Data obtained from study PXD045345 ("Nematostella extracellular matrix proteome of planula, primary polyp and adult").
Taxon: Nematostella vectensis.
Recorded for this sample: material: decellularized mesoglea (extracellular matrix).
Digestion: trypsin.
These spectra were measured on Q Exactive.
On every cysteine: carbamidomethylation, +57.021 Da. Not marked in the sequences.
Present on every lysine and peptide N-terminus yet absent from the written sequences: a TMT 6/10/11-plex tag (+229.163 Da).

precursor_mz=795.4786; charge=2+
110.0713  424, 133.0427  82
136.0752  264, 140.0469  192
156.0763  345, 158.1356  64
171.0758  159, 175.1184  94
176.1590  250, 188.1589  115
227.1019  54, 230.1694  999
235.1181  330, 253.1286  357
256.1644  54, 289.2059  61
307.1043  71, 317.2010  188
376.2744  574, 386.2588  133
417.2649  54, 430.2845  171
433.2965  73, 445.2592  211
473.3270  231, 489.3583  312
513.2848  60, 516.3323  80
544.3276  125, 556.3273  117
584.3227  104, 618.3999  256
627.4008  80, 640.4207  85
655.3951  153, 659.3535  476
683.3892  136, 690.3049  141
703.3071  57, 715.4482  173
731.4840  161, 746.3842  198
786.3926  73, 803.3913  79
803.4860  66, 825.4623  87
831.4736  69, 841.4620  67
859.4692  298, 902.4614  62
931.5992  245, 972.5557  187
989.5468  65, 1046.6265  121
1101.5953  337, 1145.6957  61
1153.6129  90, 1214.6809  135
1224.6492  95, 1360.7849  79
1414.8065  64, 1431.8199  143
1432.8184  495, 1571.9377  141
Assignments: 376.2744 = y1, 489.3583 = y2, 618.3999 = y3, 731.4840 = y4, 931.5992 = y6, 1046.6265 = y7, 1145.6957 = y8, 317.2010 = b1, 445.2592 = b2, 544.3276 = b3, 659.3535 = b4, 746.3842 = b5, 859.4692 = b6, 972.5557 = b7, 1101.5953 = b8, 1214.6809 = b9, 841.4620 = b6-H2O, 289.2059 = a1, 417.2649 = a2, 516.3323 = a3, 831.4736 = a6, 230.1694 = whole tag
Sequence: SQVDSLIEIK, 99%
Formula: C65[13C]8H126N14[15N]2O22 | Precursor error: -1.0 ppm | Backbone bonds with an ion: 9 of 9 | Protein: Nardilysin (NEMVEDRAFT_v1g194611, A7SXQ6) | Position in protein: 819-828 | Species: Nematostella vectensis | Residues whose order the peaks leave open: none